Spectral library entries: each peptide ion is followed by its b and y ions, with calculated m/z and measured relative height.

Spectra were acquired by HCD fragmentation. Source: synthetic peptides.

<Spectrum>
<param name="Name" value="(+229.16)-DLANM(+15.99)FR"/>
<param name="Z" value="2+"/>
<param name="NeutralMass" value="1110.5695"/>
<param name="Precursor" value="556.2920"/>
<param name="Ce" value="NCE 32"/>
<mass_to_charge>175.119 322.187 345.197 458.281 529.318 583.266 643.361 654.303 767.387 790.397 937.465</mass_to_charge>
<y>87 34 83 30 50 6 100 13 36 45 19</y>
<label>"y1" "y2" "b1" "b2" "b3" "y4" "b4" "y5" "y6" "b5" "b6"</label>
</Spectrum>

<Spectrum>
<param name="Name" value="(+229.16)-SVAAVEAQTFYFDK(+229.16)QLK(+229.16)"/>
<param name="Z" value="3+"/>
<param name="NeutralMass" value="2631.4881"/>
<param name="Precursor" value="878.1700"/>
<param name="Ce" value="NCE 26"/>
<mass_to_charge>317.202 376.276 416.271 487.308 487.842 489.360 545.355 558.345 617.418 618.889 657.413 700.421 773.955 786.456 824.479 857.493 888.508 924.027 974.676 985.552 988.548 1008.546 1038.083 1072.575 1073.601 1086.599 1089.703 1109.120 1129.117 1158.654 1233.668 1236.772 1396.731 1399.835 1546.903 1647.951 1658.826 1847.047</mass_to_charge>
<y>22 44 22 26 100 15 7 39 11 10 34 13 12 36 14 26 6 19 14 16 18 8 12 12 18 9 13 16 9 8 5 15 5 12 7 6 13 2</y>
<label>"b1" "y1" "b2" "b3" "y4^2" "y2" "y5^2" "b4" "y3" "y6^2" "b5" "y7^2" "y8^2" "b6" "y9^2" "b7" "y10^2" "y11^2" "y4" "b8" "y12^2" "b14^2" "y13^2" "b15^2" "y14^2" "b9" "y5" "y15^2" "b16^2" "y16^2" "b10" "y6" "b11" "y7" "y8" "y9" "b13" "y11"</label>
</Spectrum>

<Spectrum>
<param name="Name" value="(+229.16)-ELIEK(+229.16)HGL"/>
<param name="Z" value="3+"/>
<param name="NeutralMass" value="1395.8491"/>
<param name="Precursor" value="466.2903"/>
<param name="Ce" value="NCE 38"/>
<mass_to_charge>132.102 189.123 326.182 342.224 359.213 406.745 463.287 472.297 519.829 536.344 585.381 604.874 633.385 683.440 714.424 812.483</mass_to_charge>
<y>6 6 12 2 15 1 1 29 1 100 16 4 1 3 13 2</y>
<label>"y1" "y2" "y3" "y4^2" "b1" "y5^2" "y6^2" "b2" "y7^2" "b5^2" "b3" "b6^2" "b7^2" "y4" "b4" "y5"</label>
</Spectrum>

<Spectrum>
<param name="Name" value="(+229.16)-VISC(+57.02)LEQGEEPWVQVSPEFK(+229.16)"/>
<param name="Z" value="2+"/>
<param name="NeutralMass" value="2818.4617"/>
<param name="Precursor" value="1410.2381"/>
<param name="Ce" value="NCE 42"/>
<mass_to_charge>329.239 376.276 442.323 523.344 529.355 652.387 689.385 749.440 802.469 836.472 931.512 935.540 1059.571 1063.599 1116.592 1162.667 1245.635 1374.677</mass_to_charge>
<y>100 50 52 43 29 7 49 72 26 35 39 10 14 4 11 4 11 8</y>
<label>"b1" "y1" "b2" "y2" "b3" "y3" "b4" "y4" "b5" "y5" "b6" "y6" "b7" "y7" "b8" "y8" "b9" "b10"</label>
</Spectrum>

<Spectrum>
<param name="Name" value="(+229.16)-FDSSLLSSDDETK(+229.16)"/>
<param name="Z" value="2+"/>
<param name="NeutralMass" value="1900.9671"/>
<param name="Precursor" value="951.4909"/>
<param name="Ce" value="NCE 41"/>
<mass_to_charge>376.276 377.239 477.323 492.266 579.298 606.366 666.330 721.393 779.414 836.420 892.498 923.452 979.530 1010.484 1123.568 1181.589 1236.652 1296.616 1323.684 1410.716 1425.658 1525.743</mass_to_charge>
<y>48 29 35 100 37 35 86 25 49 6 22 9 7 15 8 7 3 9 1 3 3 2</y>
<label>"y1" "b1" "y2" "b2" "b3" "y3" "b4" "y4" "b5" "y5" "b6" "y6" "b7" "y7" "y8" "b9" "y9" "b10" "y10" "y11" "b11" "y12"</label>
</Spectrum>

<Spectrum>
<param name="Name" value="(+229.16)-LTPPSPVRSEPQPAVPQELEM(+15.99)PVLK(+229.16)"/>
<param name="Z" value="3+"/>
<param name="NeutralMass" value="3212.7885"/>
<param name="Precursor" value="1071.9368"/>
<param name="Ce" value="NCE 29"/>
<mass_to_charge>343.254 376.276 416.762 444.302 489.360 539.335 582.851 588.428 647.372 685.481 695.898 714.902 725.440 759.927 764.436 808.454 832.516 843.972 848.481 893.507 921.561 942.033 961.559 1006.062 1070.584 1074.643 1127.126 1191.647 1203.686 1245.185 1265.165 1293.736 1331.744 1337.228 1363.225 1385.754 1419.767 1428.797 1436.278 1518.848 1527.865 1686.938 1695.955 1786.006 1921.067</mass_to_charge>
<y>38 28 1 60 20 2 1 3 17 60 2 22 3 18 2 5 9 49 3 100 2 2 8 7 14 6 9 17 5 1 8 7 5 2 2 19 1 30 7 9 1 5 1 23 1</y>
<label>"b1" "y1" "y5^2" "b2" "y2" "b8^2" "b9^2" "y3" "b10^2" "y4" "b11^2" "y10^2" "b5" "b12^2" "y11^2" "b13^2" "y5" "b14^2" "y13^2" "b15^2" "b7" "b16^2" "y6" "b17^2" "b18^2" "y7" "b19^2" "b20^2" "y8" "y20^2" "b21^2" "b10" "y9" "y22^2" "b23^2" "y23^2" "b24^2" "y10" "y24^2" "b12" "y11" "b14" "y13" "b15" "y15"</label>
</Spectrum>

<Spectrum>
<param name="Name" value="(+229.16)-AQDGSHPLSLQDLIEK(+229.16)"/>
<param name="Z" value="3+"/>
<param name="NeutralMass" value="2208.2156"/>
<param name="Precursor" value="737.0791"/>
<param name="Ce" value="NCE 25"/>
<mass_to_charge>376.276 413.206 461.733 505.318 518.275 544.293 561.791 682.362 688.346 692.916 739.875 761.446 796.418 825.405 833.472 846.513 852.960 917.481 974.572 1087.656 1174.688 1287.772 1384.825</mass_to_charge>
<y>42 38 12 71 58 21 42 54 12 75 100 4 79 75 17 50 46 25 42 17 29 4 8</y>
<label>"y1" "b6^2" "b7^2" "y2" "b8^2" "b3" "b9^2" "b11^2" "b5" "y10^2" "b12^2" "y11^2" "b13^2" "b6" "y13^2" "y5" "b14^2" "b15^2" "y6" "y7" "y8" "y9" "y10"</label>
</Spectrum>

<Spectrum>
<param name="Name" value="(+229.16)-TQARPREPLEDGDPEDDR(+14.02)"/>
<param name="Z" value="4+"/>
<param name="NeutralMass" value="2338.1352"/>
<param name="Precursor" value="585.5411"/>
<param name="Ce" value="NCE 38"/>
<mass_to_charge>189.135 304.162 313.861 323.146 331.218 343.711 356.875 389.226 419.188 426.921 459.276 469.935 508.277 527.284 530.314 534.809 548.231 565.627 597.978 639.878 640.992 645.284 679.334 704.399 717.677 761.912 790.423 817.332 847.937 932.359</mass_to_charge>
<y>23 44 2 22 1 6 6 2 8 2 2 9 40 6 2 3 10 100 2 1 3 47 20 2 5 4 2 6 9 2</y>
<label>"y1" "y2" "b6^3" "y5^2" "b1" "b4^2" "b7^3" "b8^3" "y3" "b9^3" "b2" "b10^3" "b11^3" "b12^3" "b3" "b7^2" "y4" "b13^3" "b14^3" "b9^2" "b15^3" "y5" "b16^3" "b10^2" "b17^3" "b11^2" "b12^2" "y7" "b13^2" "y8"</label>
</Spectrum>